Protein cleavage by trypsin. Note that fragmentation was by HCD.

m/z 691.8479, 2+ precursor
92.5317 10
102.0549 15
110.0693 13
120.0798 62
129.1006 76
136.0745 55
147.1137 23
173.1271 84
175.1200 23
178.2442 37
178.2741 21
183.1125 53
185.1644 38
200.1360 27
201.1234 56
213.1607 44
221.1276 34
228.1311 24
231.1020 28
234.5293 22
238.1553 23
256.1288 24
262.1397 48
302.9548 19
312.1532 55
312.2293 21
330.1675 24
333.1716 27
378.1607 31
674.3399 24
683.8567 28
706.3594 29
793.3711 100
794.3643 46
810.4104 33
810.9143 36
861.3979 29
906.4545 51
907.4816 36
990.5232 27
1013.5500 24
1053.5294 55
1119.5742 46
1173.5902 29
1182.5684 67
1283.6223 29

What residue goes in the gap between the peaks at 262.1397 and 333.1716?
Subtraction gives 71.0319, which matches the residue mass of alanine (A) (71.0371).

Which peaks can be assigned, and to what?
immonium E 102.0549 | immonium F 120.0798 | a2 173.1271 | b2-18 183.1125 | b2 201.1234 | y2 262.1397 | b3-18 312.1532 | b3 330.1675 | y3 333.1716 | y7 793.3711 | y8 906.4545 | y9 1053.5294 | y10 1182.5684 | y11 1283.6223

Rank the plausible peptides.
VTEFLSMELAKD, 0.99

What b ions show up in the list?
b2 and b3.

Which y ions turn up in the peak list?
y2, y3, y7, y8, y9, y10 and y11.